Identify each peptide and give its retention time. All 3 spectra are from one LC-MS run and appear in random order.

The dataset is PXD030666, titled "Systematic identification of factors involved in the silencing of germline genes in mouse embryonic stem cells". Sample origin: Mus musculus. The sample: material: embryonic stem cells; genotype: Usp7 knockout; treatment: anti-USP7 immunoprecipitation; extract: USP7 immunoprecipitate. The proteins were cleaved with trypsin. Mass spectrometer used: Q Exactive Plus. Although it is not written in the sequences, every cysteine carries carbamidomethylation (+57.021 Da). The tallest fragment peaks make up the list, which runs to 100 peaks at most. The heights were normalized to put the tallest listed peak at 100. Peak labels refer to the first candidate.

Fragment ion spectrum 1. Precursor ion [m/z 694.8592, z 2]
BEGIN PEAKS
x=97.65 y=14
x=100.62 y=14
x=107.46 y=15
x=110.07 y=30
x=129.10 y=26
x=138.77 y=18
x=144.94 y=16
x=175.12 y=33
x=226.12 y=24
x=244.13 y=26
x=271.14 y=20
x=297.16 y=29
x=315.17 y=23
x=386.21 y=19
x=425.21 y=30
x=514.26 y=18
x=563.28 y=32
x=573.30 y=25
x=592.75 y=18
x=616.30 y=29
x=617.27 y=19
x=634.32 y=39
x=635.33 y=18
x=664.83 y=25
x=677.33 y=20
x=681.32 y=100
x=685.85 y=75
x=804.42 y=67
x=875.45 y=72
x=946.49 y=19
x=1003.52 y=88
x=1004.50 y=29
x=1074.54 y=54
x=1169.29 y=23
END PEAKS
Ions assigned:
- y11+, 1003.52
- prec-H2O++, 685.85
- y9+, 875.45
- y8+, 804.42
- y12+, 1074.54
- y6+, 634.32
- y1+, 175.12
- y5+, 563.28
- b6-H2O+, 425.21
- Imm-H, 110.07
- b4-H2O+, 297.16
- b3+, 244.13
- y13++, 573.30
- b3-H2O+, 226.12
- b4+, 315.17
- int AAGA, 271.14
- y10+, 946.49
- b5+, 386.21
- b7+, 514.26
Putative peptide: AATAAGAAGLAGGHHR
Probability: 0.99
tR = 32.4 min

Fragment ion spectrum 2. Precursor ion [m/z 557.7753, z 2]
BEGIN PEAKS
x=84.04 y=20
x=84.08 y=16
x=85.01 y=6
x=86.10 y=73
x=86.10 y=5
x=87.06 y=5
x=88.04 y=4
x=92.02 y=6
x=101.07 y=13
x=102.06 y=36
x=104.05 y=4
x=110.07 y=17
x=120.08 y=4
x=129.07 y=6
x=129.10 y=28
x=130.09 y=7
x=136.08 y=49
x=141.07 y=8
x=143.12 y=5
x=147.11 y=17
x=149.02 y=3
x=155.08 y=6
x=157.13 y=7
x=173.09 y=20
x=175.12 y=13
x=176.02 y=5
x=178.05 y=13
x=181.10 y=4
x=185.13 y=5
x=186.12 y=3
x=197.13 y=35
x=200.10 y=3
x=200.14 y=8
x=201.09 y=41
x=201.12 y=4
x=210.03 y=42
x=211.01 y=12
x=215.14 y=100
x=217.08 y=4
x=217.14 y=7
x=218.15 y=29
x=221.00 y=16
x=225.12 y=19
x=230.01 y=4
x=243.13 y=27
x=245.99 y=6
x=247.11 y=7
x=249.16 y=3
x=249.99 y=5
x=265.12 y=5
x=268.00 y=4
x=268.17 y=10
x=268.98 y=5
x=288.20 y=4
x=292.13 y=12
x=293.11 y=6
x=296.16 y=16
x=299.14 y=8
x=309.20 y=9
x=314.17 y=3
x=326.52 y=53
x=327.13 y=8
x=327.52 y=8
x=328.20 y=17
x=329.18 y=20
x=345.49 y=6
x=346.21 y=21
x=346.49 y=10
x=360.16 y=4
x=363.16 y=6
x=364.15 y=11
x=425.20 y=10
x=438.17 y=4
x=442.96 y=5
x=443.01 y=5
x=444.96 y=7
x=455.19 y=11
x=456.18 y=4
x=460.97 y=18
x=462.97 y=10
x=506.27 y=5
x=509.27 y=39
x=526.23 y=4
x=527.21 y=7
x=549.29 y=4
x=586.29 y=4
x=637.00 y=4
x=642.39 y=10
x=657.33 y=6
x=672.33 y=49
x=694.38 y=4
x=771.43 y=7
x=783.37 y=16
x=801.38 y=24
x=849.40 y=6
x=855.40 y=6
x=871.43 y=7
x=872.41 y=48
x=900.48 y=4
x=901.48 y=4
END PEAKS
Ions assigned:
- a2+, 215.14
- Imm-L/I, 86.10
- y5+, 672.33
- Imm-Y, 136.08
- y7+, 872.41
- int AE, 201.09
- y4+, 509.27
- a1+, 102.06
- y2+, 218.15
- y1-H2O+, 129.10
- b2+, 243.13
- y6+, 801.38
- y3+, 346.21
- Imm-E-H2O, 84.04
- y3-NH3+, 329.18
- int AE-CO, 173.09
- b2-H2O+, 225.12
- y1+, 147.11
- y3-H2O+, 328.20
- Imm-K-NH3, 84.08
- b3-H2O+, 296.16
- y6-H2O+, 783.37
- Imm-Q, 101.07
- int YQ, 292.13
- int YYQ, 455.19
- int AEY, 364.15
- b4-H2O+, 425.20
- int YY, 327.13
- int YY-CO, 299.14
- y2-H2O+, 200.14
- int LA-CO, 157.13
- int AEYY, 527.21
- y1-NH3+, 130.09
- int YQA, 363.16
- int EY, 293.11
- int EY-CO, 265.12
- int LA, 185.13
- y2-NH3+, 201.12
- b3+, 314.17
- int QA, 200.10
Putative peptide: ELAEYYQAK
Probability: 0.99
tR = 65.0 min

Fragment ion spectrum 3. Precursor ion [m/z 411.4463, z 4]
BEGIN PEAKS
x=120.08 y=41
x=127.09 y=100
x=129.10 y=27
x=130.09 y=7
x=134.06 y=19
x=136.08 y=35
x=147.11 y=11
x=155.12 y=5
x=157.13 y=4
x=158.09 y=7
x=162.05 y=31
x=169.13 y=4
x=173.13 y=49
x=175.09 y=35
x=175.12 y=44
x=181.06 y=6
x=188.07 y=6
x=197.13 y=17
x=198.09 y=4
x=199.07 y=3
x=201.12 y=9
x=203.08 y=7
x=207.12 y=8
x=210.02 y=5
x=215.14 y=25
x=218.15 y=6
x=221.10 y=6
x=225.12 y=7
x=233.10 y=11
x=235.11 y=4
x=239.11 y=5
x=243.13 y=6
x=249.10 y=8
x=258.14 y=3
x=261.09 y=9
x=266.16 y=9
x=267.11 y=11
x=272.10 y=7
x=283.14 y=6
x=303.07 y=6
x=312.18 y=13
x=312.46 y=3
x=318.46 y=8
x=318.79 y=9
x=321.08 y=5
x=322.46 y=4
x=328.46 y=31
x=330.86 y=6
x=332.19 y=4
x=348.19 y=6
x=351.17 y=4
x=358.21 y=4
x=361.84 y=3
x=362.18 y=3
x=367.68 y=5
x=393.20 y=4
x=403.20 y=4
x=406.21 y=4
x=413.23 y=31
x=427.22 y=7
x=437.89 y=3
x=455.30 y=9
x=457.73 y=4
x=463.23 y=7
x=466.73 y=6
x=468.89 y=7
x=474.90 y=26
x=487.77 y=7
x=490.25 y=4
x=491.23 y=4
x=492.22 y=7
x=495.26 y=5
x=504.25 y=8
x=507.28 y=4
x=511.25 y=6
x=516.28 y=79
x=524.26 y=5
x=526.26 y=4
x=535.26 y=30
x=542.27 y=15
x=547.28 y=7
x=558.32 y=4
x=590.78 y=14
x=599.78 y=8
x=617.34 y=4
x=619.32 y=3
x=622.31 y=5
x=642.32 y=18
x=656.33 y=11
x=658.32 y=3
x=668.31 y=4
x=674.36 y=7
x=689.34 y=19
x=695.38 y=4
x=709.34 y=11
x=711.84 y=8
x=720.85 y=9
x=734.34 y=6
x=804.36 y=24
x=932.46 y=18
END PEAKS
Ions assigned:
- y1+, 175.12
- Imm-F, 120.08
- a2+, 175.09
- y3+, 413.23
- y8++, 535.26
- y6+, 804.36
- y5+, 689.34
- y7+, 932.46
- y4+, 542.27
- y9-H2O++, 590.78
- y2+, 312.18
- y10++, 656.33
- y11++, 720.85
- y9++, 599.78
- y11-H2O++, 711.84
- y3++, 207.12
- y1-NH3+, 158.09
- b2+, 203.08
- y7++, 466.73
- y4-H2O+, 524.26
- y8-H2O++, 526.26
- y7-H2O++, 457.73
- y10+++, 437.89
Putative peptide: AMELEHKDFETHR
Probability: 0.99
tR = 50.0 min